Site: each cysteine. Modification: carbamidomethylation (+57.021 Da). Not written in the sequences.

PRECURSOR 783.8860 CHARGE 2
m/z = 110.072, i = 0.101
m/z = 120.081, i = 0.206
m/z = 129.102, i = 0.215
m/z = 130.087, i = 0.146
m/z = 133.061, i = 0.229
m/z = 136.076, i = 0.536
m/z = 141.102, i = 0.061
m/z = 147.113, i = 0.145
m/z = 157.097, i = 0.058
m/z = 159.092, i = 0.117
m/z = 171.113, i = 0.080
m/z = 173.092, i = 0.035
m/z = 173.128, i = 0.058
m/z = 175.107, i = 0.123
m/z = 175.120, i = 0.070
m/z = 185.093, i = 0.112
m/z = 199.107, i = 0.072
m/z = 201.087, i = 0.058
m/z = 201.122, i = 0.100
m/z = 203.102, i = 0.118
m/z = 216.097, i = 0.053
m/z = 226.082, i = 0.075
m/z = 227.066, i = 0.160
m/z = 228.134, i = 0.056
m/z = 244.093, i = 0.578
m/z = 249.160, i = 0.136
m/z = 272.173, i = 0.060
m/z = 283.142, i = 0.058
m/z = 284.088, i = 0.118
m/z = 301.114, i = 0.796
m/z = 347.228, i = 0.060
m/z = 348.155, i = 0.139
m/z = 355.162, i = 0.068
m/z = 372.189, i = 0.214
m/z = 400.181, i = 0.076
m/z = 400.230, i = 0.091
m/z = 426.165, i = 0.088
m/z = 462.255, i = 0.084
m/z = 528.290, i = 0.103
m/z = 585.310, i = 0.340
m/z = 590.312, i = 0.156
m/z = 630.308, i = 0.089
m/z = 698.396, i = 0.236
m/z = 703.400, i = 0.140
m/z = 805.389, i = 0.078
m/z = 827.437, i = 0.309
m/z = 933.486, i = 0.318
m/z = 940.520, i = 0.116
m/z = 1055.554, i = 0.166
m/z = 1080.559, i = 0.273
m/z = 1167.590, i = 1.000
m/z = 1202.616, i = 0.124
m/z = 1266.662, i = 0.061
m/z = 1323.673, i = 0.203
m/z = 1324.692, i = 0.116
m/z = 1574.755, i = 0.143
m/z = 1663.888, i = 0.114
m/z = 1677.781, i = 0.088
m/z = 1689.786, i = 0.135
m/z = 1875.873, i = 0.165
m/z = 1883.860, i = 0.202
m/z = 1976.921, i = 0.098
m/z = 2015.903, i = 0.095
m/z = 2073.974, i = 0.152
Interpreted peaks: F immonium (120.081), y1-18 (129.102), y1-17 (130.087), y1 (147.113), int(GV) (157.097), int(SL-28) (173.128), int(SL) (201.122), a2 (216.097), b2-18 (226.082), b2-17 (227.066), b2 (244.093), b3-17 (284.088), b3 (301.114), y3 (347.228), a4 (372.189), b4 (400.181), y4 (462.255), y5 (590.312), y6 (703.400), y8 (933.486), y9 (1080.559), y10 (1167.590), y11 (1266.662), y12 (1323.673)
Top candidate: DQGVSFTEIQDSLK (secure, 99%)
PTMs: none; Chemical formula: C67H107N17O26; Share of listed intensity explained: 50%; From protein: VPS10 domain-containing protein (NEMVEDRAFT_v1g242499, A7S315); Observed mass: 1565.757 Da

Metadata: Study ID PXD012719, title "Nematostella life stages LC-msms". Organism(s): Nematostella vectensis. Digestion of the proteins employed trypsin. What were the spectra measured on? Q Exactive. Processing: isotope clusters collapsed and converted to charge 1; other peaks left as measured.